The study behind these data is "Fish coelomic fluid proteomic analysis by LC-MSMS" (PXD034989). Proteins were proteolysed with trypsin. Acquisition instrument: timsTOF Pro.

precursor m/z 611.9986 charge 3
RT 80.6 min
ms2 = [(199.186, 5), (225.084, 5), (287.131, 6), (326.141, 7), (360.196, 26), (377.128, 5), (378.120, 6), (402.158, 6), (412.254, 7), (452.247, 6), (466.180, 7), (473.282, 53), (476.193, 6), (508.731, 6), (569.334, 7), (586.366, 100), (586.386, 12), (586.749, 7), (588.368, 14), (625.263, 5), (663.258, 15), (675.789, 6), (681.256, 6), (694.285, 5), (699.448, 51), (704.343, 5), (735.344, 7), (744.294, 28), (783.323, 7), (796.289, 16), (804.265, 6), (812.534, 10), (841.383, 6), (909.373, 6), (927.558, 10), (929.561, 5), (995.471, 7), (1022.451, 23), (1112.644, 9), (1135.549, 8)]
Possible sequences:
#1 IIFSC[Carbamidomethyl]TGQDLILIGQR [fairly high]
Mods: carbamidomethylation on C5
Molecular formula: C81H136N22O24S
Precursor error: -4.3 ppm
Bonds covered: 7 of 15
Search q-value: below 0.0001
Peak identities: 360.196 [y3]; 473.282 [y4]; 586.366 [y5]; 699.448 [y6]; 812.534 [y7]; 927.558 [y8]; 1112.644 [y10]; 1022.451 [b9]; 1135.549 [b10]; 569.334 [y5-NH3]; 704.343 [b6-H2O]; 402.158 [internal TGQD]; 412.254 [internal LIGQ]